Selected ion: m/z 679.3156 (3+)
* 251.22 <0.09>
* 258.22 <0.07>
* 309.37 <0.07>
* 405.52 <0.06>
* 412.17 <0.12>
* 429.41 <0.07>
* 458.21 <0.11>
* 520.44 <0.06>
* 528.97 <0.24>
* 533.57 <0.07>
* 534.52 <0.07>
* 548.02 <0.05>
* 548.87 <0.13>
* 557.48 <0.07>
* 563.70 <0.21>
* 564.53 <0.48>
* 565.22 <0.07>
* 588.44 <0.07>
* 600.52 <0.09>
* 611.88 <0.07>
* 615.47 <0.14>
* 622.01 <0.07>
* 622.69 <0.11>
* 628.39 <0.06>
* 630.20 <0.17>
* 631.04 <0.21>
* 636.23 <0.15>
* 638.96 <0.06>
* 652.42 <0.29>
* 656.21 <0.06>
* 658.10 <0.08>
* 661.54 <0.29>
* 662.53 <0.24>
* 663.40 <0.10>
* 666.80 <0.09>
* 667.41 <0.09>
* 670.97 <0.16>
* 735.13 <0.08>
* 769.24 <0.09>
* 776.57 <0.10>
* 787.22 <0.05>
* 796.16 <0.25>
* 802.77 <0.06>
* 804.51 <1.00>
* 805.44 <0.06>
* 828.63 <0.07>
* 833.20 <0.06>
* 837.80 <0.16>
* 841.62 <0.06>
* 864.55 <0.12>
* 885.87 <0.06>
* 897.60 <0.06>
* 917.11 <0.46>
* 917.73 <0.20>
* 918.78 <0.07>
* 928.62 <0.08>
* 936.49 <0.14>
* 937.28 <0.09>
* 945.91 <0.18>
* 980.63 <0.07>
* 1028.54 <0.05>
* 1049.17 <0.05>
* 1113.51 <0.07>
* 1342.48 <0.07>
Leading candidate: YAQTSPQGM(ox)PQHPPAPQGQ 99%
PTMs: oxidation on M9
Formula: C87H130N26O29S
Calculated monoisotopic mass: 2034.9218 Da
Cleavages seen: 9 of 18
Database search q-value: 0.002
Taxon: Homo sapiens
Cleavage: one end was not made by the enzyme
Interpreted peaks: 804.51: b15++; 917.11: b17++; 528.97: y10++; 631.04: y12++; 945.91: b18++; 630.20: b6-H2O; 837.80: y16++; 936.49: b18-H2O++; 412.17: y4-NH3; 776.57: b7; 769.24: b14++; 1342.48: b12; 833.20: b8

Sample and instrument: The biological material was derived from Homo sapiens. The sample: strain: PC-3; material: cells; health: lung adenocarcinoma. Digestion: trypsin. The instrument was LTQ Orbitrap, and the fragmentation method was CID. Fragment tolerance: 0.5 m/z.